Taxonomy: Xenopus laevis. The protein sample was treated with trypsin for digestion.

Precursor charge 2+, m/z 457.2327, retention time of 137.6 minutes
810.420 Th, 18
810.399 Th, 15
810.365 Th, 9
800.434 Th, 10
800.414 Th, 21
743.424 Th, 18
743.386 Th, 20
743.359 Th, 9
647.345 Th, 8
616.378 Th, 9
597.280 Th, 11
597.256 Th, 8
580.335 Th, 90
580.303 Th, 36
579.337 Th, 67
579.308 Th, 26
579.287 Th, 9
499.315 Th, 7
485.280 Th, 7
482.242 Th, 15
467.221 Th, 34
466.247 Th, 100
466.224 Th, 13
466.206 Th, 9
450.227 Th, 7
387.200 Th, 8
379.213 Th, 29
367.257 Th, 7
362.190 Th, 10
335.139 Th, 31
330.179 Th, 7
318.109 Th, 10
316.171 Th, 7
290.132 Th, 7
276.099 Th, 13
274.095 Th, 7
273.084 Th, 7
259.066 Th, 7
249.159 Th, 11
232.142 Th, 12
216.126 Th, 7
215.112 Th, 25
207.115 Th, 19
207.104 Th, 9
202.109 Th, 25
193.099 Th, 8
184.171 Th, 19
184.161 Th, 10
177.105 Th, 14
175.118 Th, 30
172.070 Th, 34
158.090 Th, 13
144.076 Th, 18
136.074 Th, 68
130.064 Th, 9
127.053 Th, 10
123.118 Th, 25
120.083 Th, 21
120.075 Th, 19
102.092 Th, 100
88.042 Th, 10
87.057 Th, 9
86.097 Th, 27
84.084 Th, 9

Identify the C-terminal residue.
Arginine, R.

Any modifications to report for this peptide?
None.

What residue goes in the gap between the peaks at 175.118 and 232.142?
The peaks are 57.024 apart, matching glycine (G) with residue mass 57.021.

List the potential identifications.
1) NGYLSFGR [0.99]

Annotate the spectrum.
{"86.097": "imm L/I", "87.057": "a1", "120.083": "imm F", "136.074": "imm Y", "144.076": "a2", "158.090": "y1-NH3", "172.070": "b2", "175.118": "y1", "215.112": "y2-NH3", "232.142": "y2", "318.109": "b3-NH3", "335.139": "b3", "362.190": "y3-NH3", "379.213": "y3", "466.247": "y4", "579.337": "y5"}

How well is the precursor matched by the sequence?
By calculation the m/z is 457.2300, which means an error of +6.0 ppm.

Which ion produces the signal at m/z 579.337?
It is y5 at m/z 579.337: the last 5 residues (LSFGR), charge 1+.

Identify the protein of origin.
IgGFc-binding protein (muc5acl.S, A0A8J0T7Q9), residues 2366 to 2373 (not unique: other genes encoding it, 1).